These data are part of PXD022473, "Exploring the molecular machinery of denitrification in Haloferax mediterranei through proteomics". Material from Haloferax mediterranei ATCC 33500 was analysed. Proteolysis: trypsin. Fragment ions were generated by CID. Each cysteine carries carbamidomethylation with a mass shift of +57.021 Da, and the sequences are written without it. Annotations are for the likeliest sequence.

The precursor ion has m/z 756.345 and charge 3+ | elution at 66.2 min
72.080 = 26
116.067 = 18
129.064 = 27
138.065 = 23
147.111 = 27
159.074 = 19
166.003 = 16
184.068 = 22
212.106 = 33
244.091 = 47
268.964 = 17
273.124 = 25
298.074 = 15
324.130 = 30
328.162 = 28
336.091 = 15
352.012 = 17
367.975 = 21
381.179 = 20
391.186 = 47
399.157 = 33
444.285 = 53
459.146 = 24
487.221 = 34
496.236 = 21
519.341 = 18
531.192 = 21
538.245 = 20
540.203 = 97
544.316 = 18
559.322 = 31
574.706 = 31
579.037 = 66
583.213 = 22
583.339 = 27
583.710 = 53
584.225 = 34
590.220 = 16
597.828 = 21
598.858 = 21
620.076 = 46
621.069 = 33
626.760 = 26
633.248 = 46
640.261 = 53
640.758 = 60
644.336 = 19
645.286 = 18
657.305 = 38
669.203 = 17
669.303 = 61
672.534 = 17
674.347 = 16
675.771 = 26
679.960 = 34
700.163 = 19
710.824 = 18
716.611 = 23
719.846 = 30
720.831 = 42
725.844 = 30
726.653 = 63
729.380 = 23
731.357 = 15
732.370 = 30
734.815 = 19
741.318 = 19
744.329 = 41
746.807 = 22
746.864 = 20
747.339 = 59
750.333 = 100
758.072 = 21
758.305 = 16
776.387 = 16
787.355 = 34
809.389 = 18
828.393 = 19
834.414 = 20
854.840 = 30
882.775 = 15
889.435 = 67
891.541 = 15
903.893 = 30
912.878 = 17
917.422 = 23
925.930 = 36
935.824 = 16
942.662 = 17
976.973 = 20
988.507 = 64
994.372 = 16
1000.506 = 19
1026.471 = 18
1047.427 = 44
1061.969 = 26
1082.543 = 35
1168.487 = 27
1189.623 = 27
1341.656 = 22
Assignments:
444.285 → y4
559.322 → y5 +D
674.347 → y6 +D
731.357 → y7 +G
889.435 → y9 +GT
988.507 → y10 +V
720.831 → y14^2+
925.930 → y18^2+
1061.969 → y21^2+ +SGQ
633.248 → b7
809.389 → y16-17^2+
917.422 → y18-17^2+
399.157 → b5-18
750.333 → precursor-18^3+
72.080 → Imm-V
Match: SGSGQSEPPVDSIVGTGDDGIVR + a calcium ion in place of two protons (+37.947 Da) (site open) (weak, 40%)